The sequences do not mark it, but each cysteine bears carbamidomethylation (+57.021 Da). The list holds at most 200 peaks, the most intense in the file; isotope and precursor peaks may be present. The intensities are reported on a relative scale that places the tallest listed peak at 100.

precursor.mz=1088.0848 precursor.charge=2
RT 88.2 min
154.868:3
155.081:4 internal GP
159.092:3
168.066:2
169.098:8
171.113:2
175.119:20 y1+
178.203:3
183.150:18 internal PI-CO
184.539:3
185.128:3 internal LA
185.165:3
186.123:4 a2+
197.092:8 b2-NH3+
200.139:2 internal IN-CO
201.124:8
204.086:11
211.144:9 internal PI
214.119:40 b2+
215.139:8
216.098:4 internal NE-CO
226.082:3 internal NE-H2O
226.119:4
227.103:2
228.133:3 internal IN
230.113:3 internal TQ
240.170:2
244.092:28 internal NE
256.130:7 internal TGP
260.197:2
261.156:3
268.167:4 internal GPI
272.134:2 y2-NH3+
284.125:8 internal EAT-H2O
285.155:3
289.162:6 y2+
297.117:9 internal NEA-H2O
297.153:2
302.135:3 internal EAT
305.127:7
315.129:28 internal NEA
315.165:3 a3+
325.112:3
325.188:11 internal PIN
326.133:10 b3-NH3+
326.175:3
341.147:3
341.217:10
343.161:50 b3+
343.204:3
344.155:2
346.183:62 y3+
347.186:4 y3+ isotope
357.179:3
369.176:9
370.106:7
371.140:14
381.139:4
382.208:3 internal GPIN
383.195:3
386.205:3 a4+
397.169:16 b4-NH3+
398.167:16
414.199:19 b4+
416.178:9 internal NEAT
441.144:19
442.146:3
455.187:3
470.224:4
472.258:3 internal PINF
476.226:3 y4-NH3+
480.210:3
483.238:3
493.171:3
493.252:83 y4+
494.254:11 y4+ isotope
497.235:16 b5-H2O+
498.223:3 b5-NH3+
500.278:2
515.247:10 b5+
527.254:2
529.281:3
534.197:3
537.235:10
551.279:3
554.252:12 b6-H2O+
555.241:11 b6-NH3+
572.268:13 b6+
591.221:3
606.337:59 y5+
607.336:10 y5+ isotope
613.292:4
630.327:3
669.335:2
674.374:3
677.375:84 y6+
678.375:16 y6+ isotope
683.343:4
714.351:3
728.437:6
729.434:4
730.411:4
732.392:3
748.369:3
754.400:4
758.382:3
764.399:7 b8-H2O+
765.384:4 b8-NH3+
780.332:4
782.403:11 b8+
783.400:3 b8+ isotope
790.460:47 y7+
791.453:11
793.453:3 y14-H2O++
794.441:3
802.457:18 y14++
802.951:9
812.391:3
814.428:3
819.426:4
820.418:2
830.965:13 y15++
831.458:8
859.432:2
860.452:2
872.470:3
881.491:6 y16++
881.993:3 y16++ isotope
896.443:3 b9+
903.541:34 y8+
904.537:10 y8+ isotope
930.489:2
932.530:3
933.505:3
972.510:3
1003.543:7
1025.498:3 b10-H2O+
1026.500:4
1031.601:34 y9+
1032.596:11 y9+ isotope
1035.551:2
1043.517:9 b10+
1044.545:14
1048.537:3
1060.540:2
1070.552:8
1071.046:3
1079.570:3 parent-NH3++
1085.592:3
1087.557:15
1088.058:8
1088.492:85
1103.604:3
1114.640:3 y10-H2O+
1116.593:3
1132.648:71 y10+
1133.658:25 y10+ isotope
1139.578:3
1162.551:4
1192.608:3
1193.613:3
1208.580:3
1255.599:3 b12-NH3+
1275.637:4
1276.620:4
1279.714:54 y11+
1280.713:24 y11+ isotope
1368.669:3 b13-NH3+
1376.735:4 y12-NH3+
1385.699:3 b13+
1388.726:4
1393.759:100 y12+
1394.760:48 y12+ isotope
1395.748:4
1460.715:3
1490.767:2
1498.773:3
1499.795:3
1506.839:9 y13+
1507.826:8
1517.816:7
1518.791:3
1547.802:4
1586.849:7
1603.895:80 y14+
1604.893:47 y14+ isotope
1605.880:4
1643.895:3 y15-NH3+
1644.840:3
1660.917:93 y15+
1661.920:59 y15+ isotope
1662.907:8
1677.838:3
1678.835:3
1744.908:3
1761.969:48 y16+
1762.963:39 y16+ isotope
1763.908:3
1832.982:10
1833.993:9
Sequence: VNEATGPINFTQLLALFGNR
How sure: near certain, 99%
Other contenders: none in contention
Calculated monoisotopic mass: 2174.1484 Da
Precursor mass error: +3.1 ppm
Matched intensity: 73%
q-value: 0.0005
Source protein: EF-hand domain-containing protein (PSYICH_LOCUS14767, A0A9P0D530)
Residues: 97-116
Neutral mass: 2174.155 Da
Specificity: one end was not made by the enzyme

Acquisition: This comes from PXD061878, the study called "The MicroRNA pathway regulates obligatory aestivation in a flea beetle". The sample originates from Psylliodes chrysocephalus. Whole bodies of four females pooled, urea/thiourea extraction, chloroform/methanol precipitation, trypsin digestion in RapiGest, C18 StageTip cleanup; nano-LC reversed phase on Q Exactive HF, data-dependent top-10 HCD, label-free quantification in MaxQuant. The sample: material: whole body, adult females (pool of 4). Proteins were digested with trypsin. Method used for fragmentation: HCD.